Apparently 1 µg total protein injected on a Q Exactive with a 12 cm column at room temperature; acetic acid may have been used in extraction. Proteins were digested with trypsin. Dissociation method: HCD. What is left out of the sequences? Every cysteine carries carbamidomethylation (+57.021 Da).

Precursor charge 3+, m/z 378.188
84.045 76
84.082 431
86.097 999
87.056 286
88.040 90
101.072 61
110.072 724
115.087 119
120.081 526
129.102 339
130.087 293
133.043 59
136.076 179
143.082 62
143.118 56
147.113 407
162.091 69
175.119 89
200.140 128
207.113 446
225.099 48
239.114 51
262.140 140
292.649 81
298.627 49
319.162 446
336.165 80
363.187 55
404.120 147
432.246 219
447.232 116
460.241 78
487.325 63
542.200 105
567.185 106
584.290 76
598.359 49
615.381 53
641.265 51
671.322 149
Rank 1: SFNLSHNASR, likely; alternatively NGEHYVIGDK as its M+1 isotope, unlikely
Observed mass: 1131.542 Da
Explained peaks, taking the likeliest candidate: {"175.119": "y1", "447.232": "y4", "584.290": "y5", "292.649": "y5^2+", "671.322": "y6", "336.165": "y6^2+", "262.140": "y7^3+", "207.113": "a2", "225.099": "internal SH", "86.097": "imm(L/I)", "87.056": "imm(N)", "110.072": "imm(H)", "120.081": "imm(F)"}